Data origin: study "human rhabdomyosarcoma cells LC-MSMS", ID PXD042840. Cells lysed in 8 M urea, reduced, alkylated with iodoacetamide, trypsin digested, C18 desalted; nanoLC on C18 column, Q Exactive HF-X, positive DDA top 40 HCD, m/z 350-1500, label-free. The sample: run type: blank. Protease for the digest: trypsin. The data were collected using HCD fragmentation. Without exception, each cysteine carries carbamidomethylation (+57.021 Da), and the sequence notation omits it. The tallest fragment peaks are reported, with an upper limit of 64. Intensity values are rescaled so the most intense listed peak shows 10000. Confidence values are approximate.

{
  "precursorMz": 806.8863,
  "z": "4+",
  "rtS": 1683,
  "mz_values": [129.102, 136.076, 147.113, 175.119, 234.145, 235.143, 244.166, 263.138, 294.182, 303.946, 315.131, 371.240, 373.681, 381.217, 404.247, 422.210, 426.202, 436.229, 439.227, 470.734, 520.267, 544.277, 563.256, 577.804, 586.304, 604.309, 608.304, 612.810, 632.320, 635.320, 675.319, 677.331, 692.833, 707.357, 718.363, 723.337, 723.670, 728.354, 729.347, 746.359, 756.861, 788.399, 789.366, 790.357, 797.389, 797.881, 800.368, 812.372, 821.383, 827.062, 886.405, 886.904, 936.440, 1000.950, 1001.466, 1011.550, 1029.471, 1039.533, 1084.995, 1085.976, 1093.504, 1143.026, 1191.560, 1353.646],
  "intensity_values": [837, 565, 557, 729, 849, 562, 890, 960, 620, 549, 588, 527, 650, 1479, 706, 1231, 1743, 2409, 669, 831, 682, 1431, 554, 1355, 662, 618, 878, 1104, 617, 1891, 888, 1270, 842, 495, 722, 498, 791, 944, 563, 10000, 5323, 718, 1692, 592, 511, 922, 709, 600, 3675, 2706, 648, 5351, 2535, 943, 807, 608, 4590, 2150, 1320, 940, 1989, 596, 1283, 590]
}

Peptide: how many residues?
30 residues in total.

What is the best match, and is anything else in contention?
RPQYSNPPVQGEVMEGADN(deam)QGAGEQGRPVR (near certain)

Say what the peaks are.
ion	m/z
y1	175.12
y3	371.24
y11^2+	577.80
y12^2+	635.32
y13^2+	692.83
y14^2+	728.35
y15^2+	756.86
y16^2+	821.38
y17^2+	886.90
y18^2+	936.44
y19^2+	1000.95
y20^2+	1029.47
y21^2+	1093.50
y22^2+	1143.03
y23^2+	1191.56
y24^3+	827.06
b5	632.32
b6	746.36
b6^2+	373.68
b7^2+	422.21
b8^2+	470.73
b9	1039.53
b9^2+	520.27
b11^2+	612.81
b12	1353.65
b12^2+	677.33
y16-H2O^2+	812.37
y21-NH3^2+	1085.00
a6	718.36
int. PPV	294.18
int. QGE	315.13
int. PPVQGE	608.30
imm. Y	136.08

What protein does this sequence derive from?
Y-box-binding protein 1 (YBX1, P67809), residues 205 to 234.

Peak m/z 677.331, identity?
The ion b12^2+ gives the peak at m/z 677.331; it corresponds to the first 12 residues (RPQYSNPPVQGE), charge 2+.

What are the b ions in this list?
b5, b6, b7, b8, b9, b11 and b12.